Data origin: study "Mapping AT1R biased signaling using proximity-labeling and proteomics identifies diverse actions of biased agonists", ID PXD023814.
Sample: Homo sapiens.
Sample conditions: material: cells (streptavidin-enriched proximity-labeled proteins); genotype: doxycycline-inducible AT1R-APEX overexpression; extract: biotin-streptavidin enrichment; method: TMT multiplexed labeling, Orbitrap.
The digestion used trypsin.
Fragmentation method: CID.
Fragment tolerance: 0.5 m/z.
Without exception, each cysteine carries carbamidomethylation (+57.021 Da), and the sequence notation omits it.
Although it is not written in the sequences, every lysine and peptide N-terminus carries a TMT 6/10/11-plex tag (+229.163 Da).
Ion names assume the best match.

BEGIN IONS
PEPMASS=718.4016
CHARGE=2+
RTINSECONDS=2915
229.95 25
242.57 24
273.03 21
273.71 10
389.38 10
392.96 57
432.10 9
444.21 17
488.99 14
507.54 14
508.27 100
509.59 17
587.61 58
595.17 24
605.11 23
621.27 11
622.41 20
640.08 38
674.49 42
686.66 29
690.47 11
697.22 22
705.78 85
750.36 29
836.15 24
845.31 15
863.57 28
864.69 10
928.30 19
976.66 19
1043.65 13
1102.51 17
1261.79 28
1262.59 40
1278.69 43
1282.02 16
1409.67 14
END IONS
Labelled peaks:
389.38 → y3 +VDR
686.66 → y6 +ILA
1043.65 → y9 +DLE
392.96 → b1 +Y
508.27 → b2 +D
621.27 → b3 +L
750.36 → b4 +E
863.57 → b5 +I
976.66 → b6 +L
1261.79 → b9 +AVD
273.03 → y2-NH3
864.69 → b5 isotope
Peptide call: YDLEILAVDR
Est. probability: 99%
Alternatives: none close
PTMs: only the fixed ones
Molecular formula: C62[13C]4H107N14[15N]O20
Calculated mass: 1434.7921 Da
Error: -2.4 ppm
Explained intensity: 36%
Bonds covered: 8 of 9
Source protein: Protocadherin Fat 3 (FAT3, Q8TDW7)
Protein positions: 227-236
Neutral mass: 1434.789 Da
Residues the ladder does not order: V8-D9